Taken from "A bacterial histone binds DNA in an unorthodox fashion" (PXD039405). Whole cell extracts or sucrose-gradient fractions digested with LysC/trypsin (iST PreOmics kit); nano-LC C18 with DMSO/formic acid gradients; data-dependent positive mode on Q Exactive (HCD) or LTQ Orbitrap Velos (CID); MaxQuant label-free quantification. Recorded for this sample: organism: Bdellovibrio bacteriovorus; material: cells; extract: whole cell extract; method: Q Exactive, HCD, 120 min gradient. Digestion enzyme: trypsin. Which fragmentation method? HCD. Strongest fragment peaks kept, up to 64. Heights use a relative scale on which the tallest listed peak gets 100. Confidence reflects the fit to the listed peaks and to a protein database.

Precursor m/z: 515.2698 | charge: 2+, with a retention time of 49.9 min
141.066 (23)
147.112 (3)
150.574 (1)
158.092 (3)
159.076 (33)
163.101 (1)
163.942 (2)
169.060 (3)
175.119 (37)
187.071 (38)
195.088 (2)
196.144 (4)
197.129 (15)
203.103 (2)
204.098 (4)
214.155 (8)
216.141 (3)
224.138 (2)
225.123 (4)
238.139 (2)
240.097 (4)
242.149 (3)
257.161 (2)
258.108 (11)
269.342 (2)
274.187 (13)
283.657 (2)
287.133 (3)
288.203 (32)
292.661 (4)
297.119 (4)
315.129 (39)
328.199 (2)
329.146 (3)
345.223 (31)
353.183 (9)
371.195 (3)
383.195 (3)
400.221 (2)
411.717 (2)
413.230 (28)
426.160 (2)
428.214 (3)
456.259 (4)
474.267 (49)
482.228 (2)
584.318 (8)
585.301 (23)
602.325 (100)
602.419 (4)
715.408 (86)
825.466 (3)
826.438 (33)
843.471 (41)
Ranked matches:
* GEQLQEAVR	99%
Mods: none | Mass error: -0.0 ppm | Intensity explained: 84% | Cleavages seen: 7 of 8 | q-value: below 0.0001 | Neutral mass: 1028.525 Da | Stretches of unproven order: G1-E2
Ions assigned: 158.092 y1-NH3, 159.076 a2, 169.060 b2-H2O, 175.119 y1, 187.071 b2, 214.155 internal-QL-CO, 240.097 internal-EQ-H2O, 242.149 internal-QL, 257.161 y2-NH3, 258.108 internal-EQ, 274.187 y2, 287.133 a3, 292.661 y5-H2O++, 297.119 b3-H2O, 315.129 b3, 328.199 y3-NH3, 329.146 internal-QEA, 345.223 y3, 353.183 internal-EQL-H2O, 371.195 internal-EQL, 400.221 a4, 413.230 y7-H2O++, 428.214 b4, 456.259 y4-H2O, 474.267 y4, 584.318 y5-H2O, 585.301 y5-NH3, 602.325 y5, 715.408 y6, 826.438 y7-NH3, 843.471 y7